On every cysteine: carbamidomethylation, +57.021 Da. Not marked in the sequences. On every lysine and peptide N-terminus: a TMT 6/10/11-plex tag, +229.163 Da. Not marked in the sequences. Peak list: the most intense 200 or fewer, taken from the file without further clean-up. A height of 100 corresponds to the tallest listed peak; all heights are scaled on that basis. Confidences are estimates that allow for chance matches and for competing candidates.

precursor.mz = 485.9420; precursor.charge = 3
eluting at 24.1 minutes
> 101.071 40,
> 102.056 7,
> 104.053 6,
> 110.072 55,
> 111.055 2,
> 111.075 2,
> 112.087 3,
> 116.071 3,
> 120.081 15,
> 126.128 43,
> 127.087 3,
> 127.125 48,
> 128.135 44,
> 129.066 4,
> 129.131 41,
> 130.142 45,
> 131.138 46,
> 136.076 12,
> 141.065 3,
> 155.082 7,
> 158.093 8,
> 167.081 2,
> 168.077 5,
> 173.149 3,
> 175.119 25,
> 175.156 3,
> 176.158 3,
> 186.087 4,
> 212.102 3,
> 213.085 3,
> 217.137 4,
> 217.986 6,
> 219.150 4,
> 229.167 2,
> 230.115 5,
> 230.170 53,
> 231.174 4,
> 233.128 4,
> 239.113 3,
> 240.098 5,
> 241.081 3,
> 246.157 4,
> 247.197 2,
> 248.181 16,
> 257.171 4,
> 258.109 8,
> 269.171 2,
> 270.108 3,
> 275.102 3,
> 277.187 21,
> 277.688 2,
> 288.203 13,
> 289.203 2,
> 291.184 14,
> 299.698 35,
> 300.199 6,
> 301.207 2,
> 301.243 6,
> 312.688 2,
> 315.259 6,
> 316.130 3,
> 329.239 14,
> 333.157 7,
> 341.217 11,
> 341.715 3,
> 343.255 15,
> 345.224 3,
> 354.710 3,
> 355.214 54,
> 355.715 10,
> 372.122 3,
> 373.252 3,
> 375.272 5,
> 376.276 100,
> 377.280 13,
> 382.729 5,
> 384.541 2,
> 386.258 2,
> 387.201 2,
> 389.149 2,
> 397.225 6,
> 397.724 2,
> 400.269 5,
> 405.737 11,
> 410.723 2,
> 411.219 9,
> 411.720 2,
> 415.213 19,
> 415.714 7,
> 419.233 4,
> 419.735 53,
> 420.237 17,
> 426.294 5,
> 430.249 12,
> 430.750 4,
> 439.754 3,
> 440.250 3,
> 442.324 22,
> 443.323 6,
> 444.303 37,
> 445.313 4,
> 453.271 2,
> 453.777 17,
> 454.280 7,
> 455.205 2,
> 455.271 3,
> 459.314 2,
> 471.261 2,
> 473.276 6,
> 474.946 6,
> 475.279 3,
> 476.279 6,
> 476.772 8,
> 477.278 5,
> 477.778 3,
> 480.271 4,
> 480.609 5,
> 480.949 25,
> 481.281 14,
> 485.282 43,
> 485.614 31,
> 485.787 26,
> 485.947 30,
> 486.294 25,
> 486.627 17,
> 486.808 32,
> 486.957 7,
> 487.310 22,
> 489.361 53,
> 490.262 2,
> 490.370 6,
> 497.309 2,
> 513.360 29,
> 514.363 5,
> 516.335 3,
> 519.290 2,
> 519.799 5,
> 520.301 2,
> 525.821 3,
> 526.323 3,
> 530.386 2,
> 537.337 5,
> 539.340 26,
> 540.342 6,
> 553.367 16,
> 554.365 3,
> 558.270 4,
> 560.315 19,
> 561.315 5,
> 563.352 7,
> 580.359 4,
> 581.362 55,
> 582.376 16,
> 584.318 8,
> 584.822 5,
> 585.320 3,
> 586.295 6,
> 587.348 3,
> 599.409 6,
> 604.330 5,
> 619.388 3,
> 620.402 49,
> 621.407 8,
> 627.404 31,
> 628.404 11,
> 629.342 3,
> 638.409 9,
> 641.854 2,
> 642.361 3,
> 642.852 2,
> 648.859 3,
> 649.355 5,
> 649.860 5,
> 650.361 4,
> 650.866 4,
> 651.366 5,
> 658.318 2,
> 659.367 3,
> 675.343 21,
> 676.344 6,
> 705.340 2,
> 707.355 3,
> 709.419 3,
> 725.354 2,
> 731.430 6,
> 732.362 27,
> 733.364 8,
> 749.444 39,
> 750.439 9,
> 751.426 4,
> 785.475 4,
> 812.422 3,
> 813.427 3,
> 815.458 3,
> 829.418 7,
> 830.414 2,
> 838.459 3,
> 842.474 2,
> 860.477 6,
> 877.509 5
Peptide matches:
- VLANPGN(+0.98)SQVAR [almost certain, 99%]
Modifications: deamidation on N7; Elemental formula: C59[13C]4H107N18[15N]O20; Monoisotopic mass: 1454.8044 Da; Intensity explained: 30%; Bonds covered: 10 of 11; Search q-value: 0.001; Protein's organism: Rattus norvegicus
Peak identities: 175.119 -> y1, 246.157 -> y2, 345.224 -> y3, 560.315 -> y5, 675.343 -> y6, 732.362 -> y7, 829.418 -> y8, 415.213 -> y8²⁺, 329.239 -> b1, 442.324 -> b2, 513.360 -> b3, 627.404 -> b4, 158.093 -> y1-NH3, 455.271 -> y4-H2O, 658.318 -> y6-NH3, 301.243 -> a1, 599.409 -> a4, 480.271 -> p-NH3³⁺, 101.071 -> immonium Q, 112.087 -> immonium R-NH3, 230.170 -> tag ion, 126.128 -> reporter, 127.125 -> reporter, 128.135 -> reporter, 129.131 -> reporter, 130.142 -> reporter, 131.138 -> reporter, 231.174 -> tag ion M+1, 415.714 -> y8²⁺ M+1, 480.609 -> p-NH3³⁺ M+1, 514.363 -> b3 M+1, 561.315 -> y5 M+1, 628.404 -> b4 M+1, 676.344 -> y6 M+1, 733.364 -> y7 M+1, 830.414 -> y8 M+1

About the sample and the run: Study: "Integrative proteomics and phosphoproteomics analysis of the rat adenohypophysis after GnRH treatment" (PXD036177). Sample organism: Rattus norvegicus. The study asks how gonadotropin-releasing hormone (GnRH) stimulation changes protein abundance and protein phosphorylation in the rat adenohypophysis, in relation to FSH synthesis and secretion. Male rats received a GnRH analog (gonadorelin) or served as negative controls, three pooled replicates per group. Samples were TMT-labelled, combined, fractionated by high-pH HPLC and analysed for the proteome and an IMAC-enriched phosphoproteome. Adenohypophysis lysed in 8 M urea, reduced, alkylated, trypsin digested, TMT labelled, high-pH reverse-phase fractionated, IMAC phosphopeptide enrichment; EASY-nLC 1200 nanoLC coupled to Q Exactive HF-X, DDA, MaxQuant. The sample: material: adenohypophysis; multiplexed conditions: negative control and GnRH (gonadorelin) treated. enzyme=trypsin. These are HCD spectra.